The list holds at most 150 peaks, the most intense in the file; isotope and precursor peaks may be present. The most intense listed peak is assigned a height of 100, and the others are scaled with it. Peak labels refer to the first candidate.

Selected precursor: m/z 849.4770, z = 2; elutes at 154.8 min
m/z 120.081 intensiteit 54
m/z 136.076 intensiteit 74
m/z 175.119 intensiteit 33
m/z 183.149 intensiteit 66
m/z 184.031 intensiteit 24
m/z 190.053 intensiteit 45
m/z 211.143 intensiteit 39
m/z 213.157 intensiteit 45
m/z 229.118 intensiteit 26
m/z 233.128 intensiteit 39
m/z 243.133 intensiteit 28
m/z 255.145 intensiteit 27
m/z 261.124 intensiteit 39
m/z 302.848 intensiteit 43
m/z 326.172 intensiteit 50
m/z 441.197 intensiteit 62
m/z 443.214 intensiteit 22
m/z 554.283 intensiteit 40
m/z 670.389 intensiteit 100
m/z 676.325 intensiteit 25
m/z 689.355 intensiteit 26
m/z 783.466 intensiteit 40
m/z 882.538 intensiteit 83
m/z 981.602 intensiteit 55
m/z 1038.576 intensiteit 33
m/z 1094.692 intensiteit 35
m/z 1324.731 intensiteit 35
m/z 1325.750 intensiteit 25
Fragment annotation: 175.119 [y1+ +R]; 670.389 [y6+]; 783.466 [y7+ +I]; 882.538 [y8+ +V]; 981.602 [y9+ +V]; 1094.692 [y10+ +L]; 1324.731 [y12+ +DD]; 261.124 [b2+ +YP]; 255.145 [y2-NH3+]; 233.128 [a2+]; 183.149 [int(PI-CO)]; 211.143 [int(PI)]; 213.157 [int(LV)]; 229.118 [int(ID)]; 326.172 [int(PID)]; 441.197 [int(PIDD)]; 443.214 [int(DDLV)]; 554.283 [int(PIDDL)]; 136.076 [immonium Y]
Top hit: YPIDDLVVIPITSPR (confidence 0.99)
Theoretical neutral mass: 1696.9400 Da | Precursor mass error: -0.3 ppm | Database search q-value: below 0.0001 | Species: Proteus mirabilis | Order not fixed by the main ion series: Y1-P2, P10-P14

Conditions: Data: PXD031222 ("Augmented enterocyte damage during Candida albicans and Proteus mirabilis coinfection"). Species listed for the study: Candida albicans and Proteus mirabilis HI4320. Experimental condition: strain: HI4320; medium: KBM cell culture medium; treatment: none (unconditioned medium); time: 5 h. For digestion, trypsin was used. Instrument: Q Exactive HF.